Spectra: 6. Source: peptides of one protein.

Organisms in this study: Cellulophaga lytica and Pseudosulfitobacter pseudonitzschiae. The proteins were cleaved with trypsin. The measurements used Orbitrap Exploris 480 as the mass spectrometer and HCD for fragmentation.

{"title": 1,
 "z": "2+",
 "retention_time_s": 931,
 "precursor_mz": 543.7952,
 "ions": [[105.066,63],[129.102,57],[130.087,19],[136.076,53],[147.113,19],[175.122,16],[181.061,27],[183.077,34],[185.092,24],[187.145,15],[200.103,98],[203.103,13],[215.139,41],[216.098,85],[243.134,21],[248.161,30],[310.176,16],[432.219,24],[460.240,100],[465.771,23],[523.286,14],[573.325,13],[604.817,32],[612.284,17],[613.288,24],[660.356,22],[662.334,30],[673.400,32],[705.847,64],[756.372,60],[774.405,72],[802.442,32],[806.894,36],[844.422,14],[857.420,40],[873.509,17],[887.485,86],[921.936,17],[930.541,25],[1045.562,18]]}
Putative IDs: {"AQINSLPDTK": 0.99}
Fragment assignments: y(1)-H2O+ = 129.102, y(1)-NH3+ = 130.087, y(1)+ = 147.113, b(2)-NH3+ = 183.077, b(2)+ = 200.103, y(2)+ = 248.161, y(4)+ = 460.240, y(5)+ = 573.325, y(6)+ = 660.356, y(7)+ = 774.405, y(8)+ = 887.485
Further peaks fit a co-eluting peptide: SQIETTTSDYDKEKLQER, 4+, precursor 543.52. Ions: b(2)+ = 216.098, y(3)+ = 432.219, y(5)+ = 673.400, y(6)+ = 802.442, y(7)+ = 930.541, y(8)+ = 1045.562

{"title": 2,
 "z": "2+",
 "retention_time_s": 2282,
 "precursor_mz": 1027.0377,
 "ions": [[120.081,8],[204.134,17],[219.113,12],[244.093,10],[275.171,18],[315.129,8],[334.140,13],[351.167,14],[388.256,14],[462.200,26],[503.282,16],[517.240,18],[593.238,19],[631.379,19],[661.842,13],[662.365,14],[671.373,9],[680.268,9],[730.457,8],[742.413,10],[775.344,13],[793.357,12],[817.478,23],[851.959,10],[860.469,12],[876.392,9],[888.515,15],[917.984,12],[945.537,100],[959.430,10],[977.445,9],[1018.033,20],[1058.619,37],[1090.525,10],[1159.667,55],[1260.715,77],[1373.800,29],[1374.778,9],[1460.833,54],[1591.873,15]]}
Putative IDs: {"FADQMSLTTIGASVKDLAGK": 0.99}
Fragment assignments: Imm-F = 120.081, y(2)+ = 204.134, b(2)+ = 219.113, internal-DQ = 244.093, y(3)+ = 275.171, internal-ADQ = 315.129, b(3)+ = 334.140, y(4)+ = 388.256, b(4)+ = 462.200, y(5)+ = 503.282, b(5)+ = 593.238, y(6)+ = 631.379, b(6)+ = 680.268, b(7)-H2O+ = 775.344, b(7)+ = 793.357, y(8)+ = 817.478, y(17)-NH3++ = 851.959, y(17)++ = 860.469, b(8)-H2O+ = 876.392, y(9)+ = 888.515, y(18)++ = 917.984, y(10)+ = 945.537, b(9)-H2O+ = 977.445, precursor-H2O++ = 1018.033, y(11)+ = 1058.619, b(10)-H2O+ = 1090.525, y(12)+ = 1159.667, y(13)+ = 1260.715, y(14)+ = 1373.800, y(15)+ = 1460.833, y(16)+ = 1591.873

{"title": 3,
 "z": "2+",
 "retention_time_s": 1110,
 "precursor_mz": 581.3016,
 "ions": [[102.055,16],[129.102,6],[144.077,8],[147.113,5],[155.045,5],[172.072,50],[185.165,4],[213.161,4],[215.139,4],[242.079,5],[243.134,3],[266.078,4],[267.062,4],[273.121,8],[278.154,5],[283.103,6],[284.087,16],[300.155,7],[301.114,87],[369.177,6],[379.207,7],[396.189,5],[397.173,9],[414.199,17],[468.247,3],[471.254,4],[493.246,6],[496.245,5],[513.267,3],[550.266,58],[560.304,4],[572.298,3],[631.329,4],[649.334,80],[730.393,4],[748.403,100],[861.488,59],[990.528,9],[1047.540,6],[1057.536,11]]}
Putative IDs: {"NGEIVVGNTMK": 0.99}
Fragment assignments: Imm-E = 102.055, y(1)-H2O+ = 129.102, a(2)+ = 144.077, y(1)+ = 147.113, b(2)-NH3+ = 155.045, b(2)+ = 172.072, internal-IV-CO = 185.165, internal-IV = 213.161, internal-EI-CO = 215.139, internal-EI = 243.134, a(3)+ = 273.121, y(2)+ = 278.154, b(3)-H2O+ = 283.103, b(3)-NH3+ = 284.087, internal-GEI = 300.155, b(3)+ = 301.114, b(4)-H2O+ = 396.189, b(4)-NH3+ = 397.173, b(4)+ = 414.199, y(4)+ = 493.246, b(5)-NH3+ = 496.245, b(5)+ = 513.267, y(5)+ = 550.266, precursor-H2O++ = 572.298, y(6)-H2O+ = 631.329, y(6)+ = 649.334, y(7)-H2O+ = 730.393, y(7)+ = 748.403, y(8)+ = 861.488, y(9)+ = 990.528

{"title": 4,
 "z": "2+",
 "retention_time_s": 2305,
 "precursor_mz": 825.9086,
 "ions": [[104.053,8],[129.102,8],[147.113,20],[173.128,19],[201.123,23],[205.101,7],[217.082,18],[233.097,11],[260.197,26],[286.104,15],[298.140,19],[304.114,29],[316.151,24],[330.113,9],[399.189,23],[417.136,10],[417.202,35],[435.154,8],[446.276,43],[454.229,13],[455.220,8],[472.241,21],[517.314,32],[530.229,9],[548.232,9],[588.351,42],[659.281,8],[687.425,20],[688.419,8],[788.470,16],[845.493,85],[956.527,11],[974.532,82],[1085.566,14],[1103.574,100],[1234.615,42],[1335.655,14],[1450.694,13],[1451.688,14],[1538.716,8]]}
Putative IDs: {"LSDTMEEGTVAAWLK": 0.99}
Fragment assignments: Imm-M = 104.053, y(1)-H2O+ = 129.102, y(1)+ = 147.113, a(2)+ = 173.128, b(2)+ = 201.123, internal-TM-CO = 205.101, internal-DT = 217.082, internal-TM = 233.097, y(2)+ = 260.197, internal-SDT-H2O = 286.104, b(3)-H2O+ = 298.140, internal-SDT = 304.114, b(3)+ = 316.151, b(4)-H2O+ = 399.189, b(4)+ = 417.202, internal-SDTM = 435.154, y(3)+ = 446.276, y(4)+ = 517.314, b(5)-H2O+ = 530.229, b(5)+ = 548.232, y(5)+ = 588.351, y(6)+ = 687.425, y(7)+ = 788.470, y(8)+ = 845.493, y(9)-H2O+ = 956.527, y(9)+ = 974.532, y(10)-H2O+ = 1085.566, y(10)+ = 1103.574, y(11)+ = 1234.615, y(12)+ = 1335.655, y(13)+ = 1450.694, y(13)+ iso1 = 1451.688

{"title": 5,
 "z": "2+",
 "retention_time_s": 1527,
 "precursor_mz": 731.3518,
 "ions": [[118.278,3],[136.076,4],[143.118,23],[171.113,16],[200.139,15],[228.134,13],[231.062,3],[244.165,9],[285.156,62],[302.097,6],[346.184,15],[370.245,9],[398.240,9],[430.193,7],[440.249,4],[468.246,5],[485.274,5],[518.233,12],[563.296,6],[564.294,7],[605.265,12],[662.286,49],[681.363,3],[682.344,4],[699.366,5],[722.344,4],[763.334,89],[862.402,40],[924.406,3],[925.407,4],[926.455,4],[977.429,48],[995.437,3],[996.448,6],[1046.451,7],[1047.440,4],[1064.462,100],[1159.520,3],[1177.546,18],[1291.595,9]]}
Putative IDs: {"GINLSDVTGSGDNGR": 0.99}
Fragment assignments: a(2)+ = 143.118, b(2)+ = 171.113, internal-IN-CO = 200.139, internal-IN = 228.134, b(3)+ = 285.156, y(3)+ = 346.184, a(4)+ = 370.245, b(4)+ = 398.240, internal-NLSD = 430.193, b(5)-NH3+ = 468.246, b(5)+ = 485.274, y(5)+ = 518.233, y(6)+ = 605.265, y(7)+ = 662.286, b(7)-H2O+ = 681.363, b(7)-NH3+ = 682.344, b(7)+ = 699.366, precursor-H2O++ = 722.344, y(8)+ = 763.334, y(9)+ = 862.402, b(10)-H2O+ = 926.455, y(10)+ = 977.429, y(11)-H2O+ = 1046.451, y(11)-NH3+ = 1047.440, y(11)+ = 1064.462, y(12)+ = 1177.546, y(13)+ = 1291.595

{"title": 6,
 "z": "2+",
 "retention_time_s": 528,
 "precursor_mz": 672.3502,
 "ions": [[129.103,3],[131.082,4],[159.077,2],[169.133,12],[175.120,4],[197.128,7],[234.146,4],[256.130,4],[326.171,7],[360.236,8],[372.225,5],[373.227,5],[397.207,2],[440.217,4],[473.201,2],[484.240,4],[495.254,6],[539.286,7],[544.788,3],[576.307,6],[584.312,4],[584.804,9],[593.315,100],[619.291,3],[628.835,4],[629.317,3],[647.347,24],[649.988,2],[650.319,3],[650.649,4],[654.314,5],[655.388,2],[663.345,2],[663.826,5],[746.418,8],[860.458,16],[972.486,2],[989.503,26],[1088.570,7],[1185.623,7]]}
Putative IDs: {"SAPVENVATDGKR": 0.99}
Fragment assignments: a(2)+ = 131.082, b(2)+ = 159.077, internal-PV-CO = 169.133, y(1)+ = 175.120, internal-PV = 197.128, b(3)+ = 256.130, internal-PVE = 326.171, y(3)+ = 360.236, internal-APVE = 397.207, internal-PVEN = 440.217, b(5)+ = 484.240, y(9)++ = 495.254, internal-PVENV = 539.286, y(10)++ = 544.788, y(5)+ = 576.307, y(11)-H2O++ = 584.312, y(11)-NH3++ = 584.804, y(11)++ = 593.315, y(12)++ = 628.835, y(6)+ = 647.347, precursor-H2O++ = 663.345, y(7)+ = 746.418, y(8)+ = 860.458, y(9)-NH3+ = 972.486, y(9)+ = 989.503, y(10)+ = 1088.570, y(11)+ = 1185.623

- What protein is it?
  Dihydrolipoamide acetyltransferase component of pyruvate dehydrogenase complex (Celly_2072, F0REB8, Cellulophaga lytica).

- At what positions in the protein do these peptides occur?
  LSDTMEEGTVAAWLK (10-24), SAPVENVATDGKR (234-246), GINLSDVTGSGDNGR (261-275), AQINSLPDTK (360-369), FADQMSLTTIGASVKDLAGK (424-443), NGEIVVGNTMK (497-507).

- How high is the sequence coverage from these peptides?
  84 out of 541 residues (16%).